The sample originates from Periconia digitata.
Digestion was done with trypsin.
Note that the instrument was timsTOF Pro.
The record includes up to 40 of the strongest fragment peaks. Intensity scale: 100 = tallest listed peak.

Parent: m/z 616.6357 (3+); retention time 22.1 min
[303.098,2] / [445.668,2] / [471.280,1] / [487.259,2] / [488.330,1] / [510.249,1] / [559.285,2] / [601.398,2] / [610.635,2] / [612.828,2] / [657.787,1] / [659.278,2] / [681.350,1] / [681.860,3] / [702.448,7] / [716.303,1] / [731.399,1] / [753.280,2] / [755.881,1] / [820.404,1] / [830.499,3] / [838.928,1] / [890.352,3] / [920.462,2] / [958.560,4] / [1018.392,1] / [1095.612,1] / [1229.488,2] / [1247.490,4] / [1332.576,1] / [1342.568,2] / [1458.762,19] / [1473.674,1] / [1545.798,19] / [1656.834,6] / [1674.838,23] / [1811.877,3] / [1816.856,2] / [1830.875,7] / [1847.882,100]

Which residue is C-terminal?
Arginine (R)

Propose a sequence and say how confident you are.
[+42.0106]-MESPHEHQQTLLLSR 99%

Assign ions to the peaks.
b2 303.098, b7++ 445.668, y4-NH3 471.280, y5 601.398, prec-H2O+++ 610.635, y10++ 612.828, y11++ 681.350, y6 702.448, b6 753.280, y7 830.499, b7 890.352, y8 958.560, b8 1018.392, y9 1095.612, b10-H2O 1229.488, b10 1247.490, b11-H2O 1342.568, y12 1458.762, b12 1473.674, y13 1545.798, y14-H2O 1656.834, y14 1674.838, prec 1847.882

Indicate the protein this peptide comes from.
DASH complex subunit DAD4 (PDIGIT_LOCUS13673, A0A9W4USU1), residues 1 to 15.

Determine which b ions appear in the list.
b2, b6, b7, b8, b10 and b12.